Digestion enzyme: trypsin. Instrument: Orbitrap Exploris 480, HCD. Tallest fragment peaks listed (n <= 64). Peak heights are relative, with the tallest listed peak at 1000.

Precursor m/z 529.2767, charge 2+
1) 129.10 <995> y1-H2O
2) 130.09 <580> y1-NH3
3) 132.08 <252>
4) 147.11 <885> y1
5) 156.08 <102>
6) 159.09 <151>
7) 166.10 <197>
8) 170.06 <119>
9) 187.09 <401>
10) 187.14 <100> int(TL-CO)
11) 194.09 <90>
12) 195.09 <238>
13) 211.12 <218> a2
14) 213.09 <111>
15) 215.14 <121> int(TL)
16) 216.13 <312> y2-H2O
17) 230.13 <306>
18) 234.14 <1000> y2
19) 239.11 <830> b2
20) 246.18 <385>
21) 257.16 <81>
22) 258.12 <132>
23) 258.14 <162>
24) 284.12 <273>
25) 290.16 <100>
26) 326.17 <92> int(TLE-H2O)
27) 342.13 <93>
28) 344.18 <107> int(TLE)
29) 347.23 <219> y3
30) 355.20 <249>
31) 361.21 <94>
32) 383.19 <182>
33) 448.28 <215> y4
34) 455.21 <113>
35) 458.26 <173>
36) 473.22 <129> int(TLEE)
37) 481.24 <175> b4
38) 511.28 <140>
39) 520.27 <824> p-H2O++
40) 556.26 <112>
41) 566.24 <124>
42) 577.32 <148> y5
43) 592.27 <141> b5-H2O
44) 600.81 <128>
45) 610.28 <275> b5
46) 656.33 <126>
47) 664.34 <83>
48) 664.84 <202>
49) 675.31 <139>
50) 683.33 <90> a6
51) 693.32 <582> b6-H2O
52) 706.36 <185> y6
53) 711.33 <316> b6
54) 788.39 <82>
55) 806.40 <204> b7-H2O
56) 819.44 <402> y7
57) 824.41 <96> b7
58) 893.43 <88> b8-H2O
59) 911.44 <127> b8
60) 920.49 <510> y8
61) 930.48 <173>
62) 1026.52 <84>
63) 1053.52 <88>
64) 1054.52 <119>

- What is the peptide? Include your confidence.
  HTLEETLSK
Posterior probability: 99%

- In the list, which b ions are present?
  b2, b4, b5, b6, b7 and b8.